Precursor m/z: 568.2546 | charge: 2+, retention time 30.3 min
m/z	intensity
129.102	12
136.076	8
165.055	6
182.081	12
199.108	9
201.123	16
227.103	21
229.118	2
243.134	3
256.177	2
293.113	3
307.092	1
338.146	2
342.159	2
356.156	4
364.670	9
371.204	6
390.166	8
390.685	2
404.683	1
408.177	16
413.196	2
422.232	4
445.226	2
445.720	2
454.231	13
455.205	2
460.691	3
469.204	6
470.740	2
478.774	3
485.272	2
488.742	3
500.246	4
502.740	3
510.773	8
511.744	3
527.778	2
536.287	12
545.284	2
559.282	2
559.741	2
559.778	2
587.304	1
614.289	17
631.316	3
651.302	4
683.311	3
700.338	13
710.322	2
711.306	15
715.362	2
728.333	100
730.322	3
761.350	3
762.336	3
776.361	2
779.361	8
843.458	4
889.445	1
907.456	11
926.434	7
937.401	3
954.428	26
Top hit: RVDENNPEY
Confidence in the match: 99%
Modifications: none
Precursor mass error: +0.4 ppm
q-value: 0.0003
Organism: Homo sapiens
Neutral mass: 1134.495 Da
Stretches of unproven order: R1-V2
Peak annotations: b6 = 728.333 | b8 = 954.428 | int PE = 227.103 | b5 = 614.289 | y3 = 408.177 | b6-NH3 = 711.306 | a6 = 700.338 | y1 = 182.081 | int PE-CO = 199.108 | b6^2+ = 364.670 | immonium Y = 136.076 | y3-H2O = 390.166 | a8 = 926.434 | b3 = 371.204 | b8-NH3^2+ = 469.204 | b4 = 500.246 | b6-NH3^2+ = 356.156 | y2-H2O = 293.113 | b8-NH3 = 937.401 | b7^2+ = 413.196 | p-NH3^2+ = 559.741 | b6-H2O = 710.322 | b2 = 256.177 | b7-NH3^2+ = 404.683
Further peaks fit a co-eluting peptide: DIKQKDM[+15.9949]EL (2+, m/z 568.29): b2 = 229.118 | b4 = 485.272 | y5 = 651.302 | y6 = 779.361 | y7 = 907.456

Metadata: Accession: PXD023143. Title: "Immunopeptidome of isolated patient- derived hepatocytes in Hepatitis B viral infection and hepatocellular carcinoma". The sample analysed here came from Homo sapiens. Measurement was carried out with no protease digestion. Tandem mass spectra were obtained on Orbitrap Fusion Lumos by means of HCD fragmentation.